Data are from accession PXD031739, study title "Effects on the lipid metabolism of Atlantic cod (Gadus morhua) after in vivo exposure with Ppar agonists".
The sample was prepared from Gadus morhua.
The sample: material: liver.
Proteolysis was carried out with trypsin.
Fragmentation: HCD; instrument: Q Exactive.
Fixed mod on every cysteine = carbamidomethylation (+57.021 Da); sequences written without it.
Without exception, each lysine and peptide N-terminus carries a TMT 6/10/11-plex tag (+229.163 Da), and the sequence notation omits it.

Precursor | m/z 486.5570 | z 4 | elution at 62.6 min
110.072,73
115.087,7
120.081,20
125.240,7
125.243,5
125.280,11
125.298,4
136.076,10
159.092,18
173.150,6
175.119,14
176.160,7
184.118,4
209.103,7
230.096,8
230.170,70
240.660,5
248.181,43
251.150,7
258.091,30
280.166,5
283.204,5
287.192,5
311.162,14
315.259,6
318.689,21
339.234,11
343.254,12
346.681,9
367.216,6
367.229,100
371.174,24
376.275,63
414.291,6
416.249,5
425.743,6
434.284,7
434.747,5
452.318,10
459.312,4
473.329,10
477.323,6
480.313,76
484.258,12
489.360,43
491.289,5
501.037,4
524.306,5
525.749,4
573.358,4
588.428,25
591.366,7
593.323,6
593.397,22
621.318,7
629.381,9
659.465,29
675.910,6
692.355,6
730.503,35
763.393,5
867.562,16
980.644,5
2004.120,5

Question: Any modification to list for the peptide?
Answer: None to report.

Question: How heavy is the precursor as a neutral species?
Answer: The neutral mass is 1942.199 Da, from (m/z − 1.00728) × 4.

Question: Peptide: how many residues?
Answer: Residues: 13.

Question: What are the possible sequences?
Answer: HLLPCILHAAVLK
Confidence: firm

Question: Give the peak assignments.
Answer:
y(1) 376.275
y(2) 489.360
y(3) 588.428
y(4) 659.465
y(5) 730.503
y(6) 867.562
y(6)++ 434.284
y(7) 980.644
y(10)++ 675.910
b(1) 367.229
b(1)++ 184.118
b(2) 480.313
b(2)++ 240.660
b(3) 593.397
b(5)++ 425.743
a(1) 339.234
a(2) 452.318
int HA 209.103
int PC-CO 230.096
int LH 251.150
int PC 258.091
int LPC 371.174
int LLPC 484.258
int PCILH 621.318
int PCILHA 692.355
imm(H) 110.072
cleaved tag 230.170

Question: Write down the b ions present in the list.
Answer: b1, b2, b3 and b5.